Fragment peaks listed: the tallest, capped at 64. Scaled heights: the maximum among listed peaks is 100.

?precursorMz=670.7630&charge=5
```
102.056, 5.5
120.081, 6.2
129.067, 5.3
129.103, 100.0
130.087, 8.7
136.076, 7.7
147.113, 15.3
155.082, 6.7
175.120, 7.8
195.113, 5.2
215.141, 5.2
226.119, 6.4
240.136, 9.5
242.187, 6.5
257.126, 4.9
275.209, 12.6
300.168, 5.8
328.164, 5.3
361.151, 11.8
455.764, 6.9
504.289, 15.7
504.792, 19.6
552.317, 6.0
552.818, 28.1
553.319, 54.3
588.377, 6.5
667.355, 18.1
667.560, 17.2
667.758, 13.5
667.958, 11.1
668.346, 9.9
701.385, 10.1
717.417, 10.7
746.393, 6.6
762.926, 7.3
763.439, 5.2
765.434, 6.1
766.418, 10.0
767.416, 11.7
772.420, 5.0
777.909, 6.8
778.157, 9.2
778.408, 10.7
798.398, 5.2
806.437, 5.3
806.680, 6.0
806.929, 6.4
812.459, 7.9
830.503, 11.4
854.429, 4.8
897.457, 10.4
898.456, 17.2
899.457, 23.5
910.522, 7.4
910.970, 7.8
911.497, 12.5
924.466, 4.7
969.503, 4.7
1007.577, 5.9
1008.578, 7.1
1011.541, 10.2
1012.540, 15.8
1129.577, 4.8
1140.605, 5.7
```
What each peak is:
ion	m/z
y1 +K	147.113
y2 +K	275.209
y5 +LAE	588.377
y6 +E	717.417
y7 +L	830.503
y12^2	701.385
y13^2 +K	765.434
b2 +KL	242.187
b7	772.420
b10 +ELD	1129.577
b15^2	854.429
b16^2 +L	910.970
y1-H2O	129.103
y1-NH3	130.087
precursor-NH3^5	667.355
E immonium	102.056
Y immonium	136.076
precursor-NH3^5 13C	667.560
precursor-NH3^5 13C2	667.758
precursor-NH3^5 13C3	667.958
Suggested sequence: KLKGTEDELDKYSEALKDAQEKLELAEKK [0.90]
Molecular formula: C146H245N37O52
Calculated monoisotopic mass: 3348.7664 Da
Share of listed intensity explained: 39%
Cleavages seen: 11 of 28
Neutral mass: 3348.779 Da
Residues whose order the peaks leave open: K1-L2, K3-D7, E8-D10, K11-A15, D18-K22, L25-E27

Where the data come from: Sample organism: Homo sapiens. Sample details: material: cell line; strain: IOSE397. Digestion was done with trypsin. Tandem mass spectra were obtained by HCD.